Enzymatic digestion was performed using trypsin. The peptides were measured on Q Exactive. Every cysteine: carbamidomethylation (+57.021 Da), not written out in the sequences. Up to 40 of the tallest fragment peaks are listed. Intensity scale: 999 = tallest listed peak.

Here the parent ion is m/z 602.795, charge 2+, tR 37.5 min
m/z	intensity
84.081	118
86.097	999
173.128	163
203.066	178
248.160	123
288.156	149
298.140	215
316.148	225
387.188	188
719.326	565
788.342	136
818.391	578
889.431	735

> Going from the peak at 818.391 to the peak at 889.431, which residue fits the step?
Difference 71.040, in line with alanine (A) (residue mass 71.037).

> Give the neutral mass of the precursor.
Neutral mass = 2 × (m/z − 1.00728) = 1203.575 Da.

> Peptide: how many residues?
A total of 11 residues.

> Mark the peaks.
| m/z | ion |
|---|---|
| 248.160 | y2 +TK |
| 719.326 | y6 |
| 818.391 | y7 +V |
| 889.431 | y8 +A |
| 203.066 | b2 +DS |
| 316.148 | b3 +I |
| 387.188 | b4 +A |
| 298.140 | b3-18 |
| 288.156 | a3 |
| 84.081 | K-17 immonium |
| 86.097 | L/I immonium |

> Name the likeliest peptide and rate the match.
1. DSIAVNNQDTK (confidence 0.99)

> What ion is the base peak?
For m/z 86.097, the assignment is L/I immonium: the immonium ion of leucine or isoleucine.

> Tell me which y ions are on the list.
y2, y6, y7 and y8.

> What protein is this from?
Sodium/calcium exchanger NCL (NCL, Q8L636), residues 181 to 191 (not unique: other genes encoding it, 1).